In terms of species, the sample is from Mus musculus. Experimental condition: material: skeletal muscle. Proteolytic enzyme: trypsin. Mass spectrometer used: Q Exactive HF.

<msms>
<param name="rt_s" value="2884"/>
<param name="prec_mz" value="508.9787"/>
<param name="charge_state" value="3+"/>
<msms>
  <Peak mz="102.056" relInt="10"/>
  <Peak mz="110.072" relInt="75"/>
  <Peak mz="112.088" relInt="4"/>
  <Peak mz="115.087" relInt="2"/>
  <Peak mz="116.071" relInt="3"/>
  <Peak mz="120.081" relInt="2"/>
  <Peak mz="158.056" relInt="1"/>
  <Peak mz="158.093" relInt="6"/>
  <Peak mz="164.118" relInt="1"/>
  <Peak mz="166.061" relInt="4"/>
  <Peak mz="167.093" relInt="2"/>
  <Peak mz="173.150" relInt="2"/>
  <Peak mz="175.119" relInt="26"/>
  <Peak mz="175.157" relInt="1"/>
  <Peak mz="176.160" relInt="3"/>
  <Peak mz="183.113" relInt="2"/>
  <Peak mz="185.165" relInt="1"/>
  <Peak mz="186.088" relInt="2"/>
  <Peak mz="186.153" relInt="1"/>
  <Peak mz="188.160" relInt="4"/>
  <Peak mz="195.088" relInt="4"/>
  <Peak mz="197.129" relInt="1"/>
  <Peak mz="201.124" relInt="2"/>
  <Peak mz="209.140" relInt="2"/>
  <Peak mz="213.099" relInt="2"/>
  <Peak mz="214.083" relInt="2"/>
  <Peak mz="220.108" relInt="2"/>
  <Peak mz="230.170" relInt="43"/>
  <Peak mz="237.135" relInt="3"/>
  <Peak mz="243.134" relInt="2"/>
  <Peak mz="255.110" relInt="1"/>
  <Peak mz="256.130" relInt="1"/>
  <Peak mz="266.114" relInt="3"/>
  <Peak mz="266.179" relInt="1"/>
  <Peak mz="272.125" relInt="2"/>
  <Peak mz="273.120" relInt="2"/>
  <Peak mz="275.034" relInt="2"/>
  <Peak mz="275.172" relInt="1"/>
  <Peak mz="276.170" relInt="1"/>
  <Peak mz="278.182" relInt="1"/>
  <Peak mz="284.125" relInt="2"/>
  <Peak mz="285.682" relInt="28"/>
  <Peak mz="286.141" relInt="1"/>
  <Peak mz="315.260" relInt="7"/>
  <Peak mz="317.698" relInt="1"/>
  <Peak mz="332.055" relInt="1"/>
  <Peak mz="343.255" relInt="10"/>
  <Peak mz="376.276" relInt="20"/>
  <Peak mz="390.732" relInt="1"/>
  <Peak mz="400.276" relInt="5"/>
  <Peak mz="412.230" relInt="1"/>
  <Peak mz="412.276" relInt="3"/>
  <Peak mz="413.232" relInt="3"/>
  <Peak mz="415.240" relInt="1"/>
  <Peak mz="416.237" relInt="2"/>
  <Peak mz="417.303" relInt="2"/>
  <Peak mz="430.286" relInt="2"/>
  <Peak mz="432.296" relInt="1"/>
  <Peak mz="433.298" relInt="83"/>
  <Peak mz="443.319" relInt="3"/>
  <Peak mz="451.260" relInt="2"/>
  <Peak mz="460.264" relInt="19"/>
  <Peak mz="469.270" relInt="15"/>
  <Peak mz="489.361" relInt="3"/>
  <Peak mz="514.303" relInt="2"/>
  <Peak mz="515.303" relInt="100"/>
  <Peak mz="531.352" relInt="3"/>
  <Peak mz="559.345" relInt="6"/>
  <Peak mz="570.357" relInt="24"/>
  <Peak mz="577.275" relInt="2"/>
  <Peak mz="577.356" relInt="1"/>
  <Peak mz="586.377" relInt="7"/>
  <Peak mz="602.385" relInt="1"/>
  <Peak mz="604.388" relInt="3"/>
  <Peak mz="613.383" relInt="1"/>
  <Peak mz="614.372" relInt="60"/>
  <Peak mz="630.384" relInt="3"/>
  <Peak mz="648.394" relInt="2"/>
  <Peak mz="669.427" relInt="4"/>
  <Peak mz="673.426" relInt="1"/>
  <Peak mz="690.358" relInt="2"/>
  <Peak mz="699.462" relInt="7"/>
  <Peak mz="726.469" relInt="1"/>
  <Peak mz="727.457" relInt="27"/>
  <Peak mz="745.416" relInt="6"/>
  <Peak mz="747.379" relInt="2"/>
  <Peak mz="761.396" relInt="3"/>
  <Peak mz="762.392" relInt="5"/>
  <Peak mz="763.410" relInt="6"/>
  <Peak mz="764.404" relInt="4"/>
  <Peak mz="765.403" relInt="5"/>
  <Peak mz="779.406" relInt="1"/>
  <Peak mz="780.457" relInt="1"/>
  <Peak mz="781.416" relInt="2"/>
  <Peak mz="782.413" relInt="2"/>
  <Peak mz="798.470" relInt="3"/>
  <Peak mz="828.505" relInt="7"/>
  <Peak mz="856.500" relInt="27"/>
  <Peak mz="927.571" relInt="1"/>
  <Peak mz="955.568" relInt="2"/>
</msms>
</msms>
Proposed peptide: (+229.16)-LGDVIEVHGK(+229.16), probability 0.99
Elemental formula: C63[13C]8H119N15[15N]2O19
Monoisotopic mass: 1523.9077 Da
Matched intensity: 72%
Bond coverage: 9 of 9
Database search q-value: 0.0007
Neutral mass: 1523.914 Da
Specificity: one end was not made by the enzyme
Stretches of unproven order: none
Ions assigned:
376.276: y1
433.298: y2
570.357: y3
285.682: y3^2+
669.427: y4
798.470: y5
343.255: b1
400.276: b2
515.303: b3
614.372: b4
727.457: b5
856.500: b6
955.568: b7
780.457: y5-H2O
390.732: y5-H2O^2+
315.260: a1
586.377: a4
699.462: a5
828.505: a6
927.571: a7
167.093: int. HG-CO
195.088: int. HG
209.140: int. VH-CO
237.135: int. VH
243.134: int. IE
272.125: int. GDV
102.056: imm E
110.072: imm H
230.170: tag ion